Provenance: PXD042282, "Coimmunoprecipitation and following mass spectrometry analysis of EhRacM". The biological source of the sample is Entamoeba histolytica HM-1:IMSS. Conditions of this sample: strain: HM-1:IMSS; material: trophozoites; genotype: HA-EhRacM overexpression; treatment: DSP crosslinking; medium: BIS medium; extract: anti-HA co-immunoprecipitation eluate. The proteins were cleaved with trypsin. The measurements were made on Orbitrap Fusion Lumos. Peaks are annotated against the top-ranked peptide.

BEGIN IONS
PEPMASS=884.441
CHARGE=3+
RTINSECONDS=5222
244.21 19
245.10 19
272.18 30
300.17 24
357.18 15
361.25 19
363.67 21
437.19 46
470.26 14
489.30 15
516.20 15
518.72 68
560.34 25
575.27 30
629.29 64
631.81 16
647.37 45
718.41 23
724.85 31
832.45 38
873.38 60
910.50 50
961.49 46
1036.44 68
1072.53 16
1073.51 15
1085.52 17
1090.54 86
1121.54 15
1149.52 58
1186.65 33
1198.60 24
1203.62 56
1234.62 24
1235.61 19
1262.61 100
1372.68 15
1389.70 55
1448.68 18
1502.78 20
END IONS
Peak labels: 361.25 -> y3 +TLK, 489.30 -> y4 +Q, 560.34 -> y5 +A, 647.37 -> y6 +S, 718.41 -> y7 +A, 832.45 -> y8 +N, 961.49 -> y9 +E, 1090.54 -> y10 +E, 1203.62 -> y11 +L, 1389.70 -> y12 +W, 1502.78 -> y13 +I, 516.20 -> b4, 629.29 -> b5 +L, 363.67 -> b6++ +P, 873.38 -> b7 +M(+15.99), 437.19 -> b7++, 1036.44 -> b8 +Y, 518.72 -> b8++, 1149.52 -> b9 +L, 575.27 -> b9++, 1262.61 -> b10 +I, 631.81 -> b10++, 1448.68 -> b11 +W, 724.85 -> b11++, 1072.53 -> y10-H2O, 1073.51 -> y10-NH3, 1372.68 -> y12-NH3, 1085.52 -> b9-CH4SO, 1198.60 -> b10-CH4SO, 245.10 -> internal PM(+15.99), 272.18 -> internal IW-CO, 300.17 -> internal IW
Candidate: DRDELPM(+15.99)YLIWLEENASAQTLK
Match confidence: confident
Elemental formula: C117H183N29O39S | Matched intensity: 86% | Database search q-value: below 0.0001 | Source protein: Eukaryotic translation initiation factor 3 subunit C N-terminal domain-containing protein (EHI_140610, C4M3N3) | Protein positions: 192-213 | Neutral mass: 2650.301 Da | Stretches of unproven order: D1-E4, T20-K22
Apparently also in the isolation window: LDQLIYIPLPDLEAR (2+, m/z 885.00): 357.18 -> b3, 470.26 -> b4, 910.50 -> y8, 1186.65 -> y10